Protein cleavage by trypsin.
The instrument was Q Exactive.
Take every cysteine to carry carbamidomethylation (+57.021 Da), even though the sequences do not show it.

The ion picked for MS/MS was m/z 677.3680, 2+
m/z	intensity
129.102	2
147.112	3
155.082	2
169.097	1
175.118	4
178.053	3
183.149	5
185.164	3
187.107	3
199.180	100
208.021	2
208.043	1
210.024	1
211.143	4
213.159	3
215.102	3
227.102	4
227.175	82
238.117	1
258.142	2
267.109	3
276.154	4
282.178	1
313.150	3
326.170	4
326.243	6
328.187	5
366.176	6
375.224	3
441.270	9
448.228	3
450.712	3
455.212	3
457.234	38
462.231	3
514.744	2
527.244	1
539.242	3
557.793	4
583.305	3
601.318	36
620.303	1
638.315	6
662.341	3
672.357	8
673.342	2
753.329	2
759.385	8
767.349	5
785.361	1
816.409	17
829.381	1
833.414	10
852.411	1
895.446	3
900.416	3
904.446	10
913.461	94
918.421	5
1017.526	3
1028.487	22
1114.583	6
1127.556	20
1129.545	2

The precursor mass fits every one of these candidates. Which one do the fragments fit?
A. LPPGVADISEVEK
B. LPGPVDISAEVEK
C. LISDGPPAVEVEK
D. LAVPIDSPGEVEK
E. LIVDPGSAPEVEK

LIVDPGSAPEVEK (E). How many b and y ions match? 4 for A, 5 for B, 6 for C, 3 for D and 15 for E.

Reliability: 0.99
Fragment assignments: y1-H2O = 129.102 | y1 = 147.112 | int(PG) = 155.082 | int(AP) = 169.097 | int(IV-CO) = 185.164 | int(VD-CO) = 187.107 | a2 = 199.180 | int(IV) = 213.159 | int(VD) = 215.102 | int(PE) = 227.102 | b2 = 227.175 | y2-H2O = 258.142 | y2 = 276.154 | int(PGSA) = 313.150 | int(PEV) = 326.170 | b3 = 326.243 | int(IVD) = 328.187 | y3 = 375.224 | b4 = 441.270 | y9-H2O++ = 448.228 | int(PEVE) = 455.212 | y9++ = 457.234 | y10++ = 514.744 | int(PGSAPE) = 539.242 | y5-H2O = 583.305 | y5 = 601.318 | y6 = 672.357 | y7 = 759.385 | y8 = 816.409 | y9-H2O = 895.446 | y9 = 913.461 | y10 = 1028.487 | y11 = 1127.556
Probable co-eluting peptide: EHVPEPGTAPLAGNSIATDR, 3+, precursor 678.01. Ions: y1 = 175.118 | b2 = 267.109 | b3 = 366.176 | y4 = 462.231 | y6 = 662.341 | y8 = 833.414 | y9 = 904.446 | y10 = 1017.526 | y11 = 1114.583